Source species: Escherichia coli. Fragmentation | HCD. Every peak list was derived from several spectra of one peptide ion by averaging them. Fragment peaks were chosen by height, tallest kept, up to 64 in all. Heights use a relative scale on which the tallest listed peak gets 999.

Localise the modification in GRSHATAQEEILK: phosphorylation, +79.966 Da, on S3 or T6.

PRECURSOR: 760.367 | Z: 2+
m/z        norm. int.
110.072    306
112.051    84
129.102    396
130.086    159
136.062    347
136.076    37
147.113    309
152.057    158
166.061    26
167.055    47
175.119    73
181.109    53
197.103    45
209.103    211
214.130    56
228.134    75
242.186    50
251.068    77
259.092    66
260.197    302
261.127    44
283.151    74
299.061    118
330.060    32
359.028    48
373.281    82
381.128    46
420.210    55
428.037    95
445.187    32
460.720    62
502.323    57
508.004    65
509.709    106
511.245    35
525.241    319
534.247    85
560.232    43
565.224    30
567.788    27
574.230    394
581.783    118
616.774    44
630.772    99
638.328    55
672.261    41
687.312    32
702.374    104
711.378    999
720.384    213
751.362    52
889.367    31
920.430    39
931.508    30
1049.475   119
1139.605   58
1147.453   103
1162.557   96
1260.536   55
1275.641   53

Looking at b(3) at 381.128, y(8) at 931.508 and y(10) at 1139.605, the match is with S3, not with T6. GRS[Phospho]HATAQEEILK, with S3 as the site.

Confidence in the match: secure, 98%
Peak identities: imm H (110.072), y(1)-H2O (129.102), y(1)-NH3 (130.086), y(1) (147.113), int HA-CO (181.109), b(2)-NH3 (197.103), int HA (209.103), b(2) (214.130), y(2)-H2O (242.186), int EE (259.092), y(2) (260.197), b(3)-H3PO4 (283.151), y(3) (373.281), b(3) (381.128), b(4)-H3PO4 (420.210), b(8)²⁺ (445.187), b(9)-H3PO4²⁺ (460.720), y(4) (502.323), b(9)²⁺ (509.709), b(10)-H3PO4²⁺ (525.241), b(10)-H2O²⁺ (565.224), b(10)²⁺ (574.230), b(11)-H3PO4²⁺ (581.783), b(11)²⁺ (630.772), b(12)-H3PO4²⁺ (638.328), b(6)-H2O (672.261), b(12)²⁺ (687.312), parent-H3PO4²⁺ (711.378), parent-H2O²⁺ (751.362), b(8) (889.367), b(9)-H3PO4 (920.430), y(8) (931.508), b(10)-H3PO4 (1049.475), y(10) (1139.605), b(10) (1147.453), b(11)-H3PO4 (1162.557), b(11) (1260.536), b(12)-H3PO4 (1275.641)